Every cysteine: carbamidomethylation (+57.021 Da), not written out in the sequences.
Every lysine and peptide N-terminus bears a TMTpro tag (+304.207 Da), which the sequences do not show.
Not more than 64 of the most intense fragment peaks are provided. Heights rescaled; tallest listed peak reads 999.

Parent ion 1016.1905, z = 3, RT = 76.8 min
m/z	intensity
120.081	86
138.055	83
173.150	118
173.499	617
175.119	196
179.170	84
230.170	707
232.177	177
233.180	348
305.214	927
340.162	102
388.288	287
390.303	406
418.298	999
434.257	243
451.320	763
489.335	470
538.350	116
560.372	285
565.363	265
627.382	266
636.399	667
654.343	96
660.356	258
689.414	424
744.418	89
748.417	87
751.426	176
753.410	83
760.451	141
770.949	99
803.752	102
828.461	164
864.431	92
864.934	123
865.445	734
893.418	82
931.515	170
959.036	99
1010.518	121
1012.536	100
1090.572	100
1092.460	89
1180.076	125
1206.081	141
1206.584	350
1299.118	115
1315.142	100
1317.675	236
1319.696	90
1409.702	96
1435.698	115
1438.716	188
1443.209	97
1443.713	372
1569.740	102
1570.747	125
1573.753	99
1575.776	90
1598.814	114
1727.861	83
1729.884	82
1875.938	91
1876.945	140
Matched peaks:
| m/z | ion |
|---|---|
| 451.32 | y1+ +K |
| 565.36 | y2+ +N |
| 636.40 | y3+ +A |
| 751.43 | y4+ +D |
| 1012.54 | y6+ +NF |
| 1317.68 | y9+ +ASF |
| 1727.86 | y13+ |
| 864.43 | y13++ |
| 1315.14 | y22++ |
| 418.30 | b1+ +L |
| 489.34 | b2+ +A |
| 560.37 | b3+ +A |
| 689.41 | b4+ +E |
| 760.45 | b5+ +A |
| 931.52 | b7+ +GN |
| 1319.70 | b10+ +MTR |
| 660.36 | b10++ |
| 1729.88 | b14+ |
| 865.45 | b14++ |
| 1206.08 | b20++ |
| 390.30 | a1+ |
| 1010.52 | p-NH3+++ |
| 120.08 | imm F |
| 305.21 | cleaved tag |
| 864.93 | y13++ iso1 |
| 1206.58 | b20++ iso1 |
Candidates, best first:
1. LAAEAGNMTRPPTDASFNFDANK (secure, 99%)
Elemental formula: C120[13C]14H210N32[15N]4O42S
Monoisotopic mass: 3045.5475 Da
Precursor error: +0.7 ppm
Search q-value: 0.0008
Measured neutral mass: 3045.550 Da

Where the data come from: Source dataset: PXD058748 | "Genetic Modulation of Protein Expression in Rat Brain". Source species: Rattus norvegicus. Recorded for this sample: material: whole brain. Enzyme: trypsin. MS/MS on Orbitrap Fusion, fragmentation by HCD.